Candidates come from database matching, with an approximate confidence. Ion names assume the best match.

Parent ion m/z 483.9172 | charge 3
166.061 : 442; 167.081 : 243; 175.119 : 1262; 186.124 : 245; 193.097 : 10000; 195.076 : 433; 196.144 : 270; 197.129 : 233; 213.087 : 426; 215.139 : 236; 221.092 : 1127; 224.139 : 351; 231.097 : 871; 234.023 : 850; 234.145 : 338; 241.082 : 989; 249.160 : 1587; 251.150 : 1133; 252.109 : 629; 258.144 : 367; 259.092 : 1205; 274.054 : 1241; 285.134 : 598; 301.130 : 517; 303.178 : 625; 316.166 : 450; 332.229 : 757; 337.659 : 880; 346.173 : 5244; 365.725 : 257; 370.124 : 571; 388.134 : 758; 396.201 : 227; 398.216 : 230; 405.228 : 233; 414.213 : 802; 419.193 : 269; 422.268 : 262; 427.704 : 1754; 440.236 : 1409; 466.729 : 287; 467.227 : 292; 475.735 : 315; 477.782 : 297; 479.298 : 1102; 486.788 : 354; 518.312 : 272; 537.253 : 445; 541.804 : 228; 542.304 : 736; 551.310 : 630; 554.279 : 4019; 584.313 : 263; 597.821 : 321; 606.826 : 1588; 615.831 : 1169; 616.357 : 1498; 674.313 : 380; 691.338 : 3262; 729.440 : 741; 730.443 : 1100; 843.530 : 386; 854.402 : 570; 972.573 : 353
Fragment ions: 193.097 a2 | 221.092 b2 | 332.229 y2 | 370.124 internal EEE-H2O | 388.134 internal EEE | 398.216 internal IHF | 479.298 y3 | 541.804 y8-H2O++ | 616.357 y4 | 729.440 y5
Peptide matches:
1) GYEEEIIHFK(cam)K 0.55
2) GYEEEIIHFKK(cam) 0.10
Localization is not certain.

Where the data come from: The biological source of the sample is Homo sapiens. The sample: material: purified recombinant MRN complex with ATM and DNA; strain: Expi293F (expression host); treatment: BS3 crosslinking with 80 bp dsDNA, ATP and ATM; extract: in-gel trypsin digest. Cleaved with trypsin. The instrument was Orbitrap Exploris 480. Where isotope peaks gave a fragment's charge, it was converted to its singly charged m/z.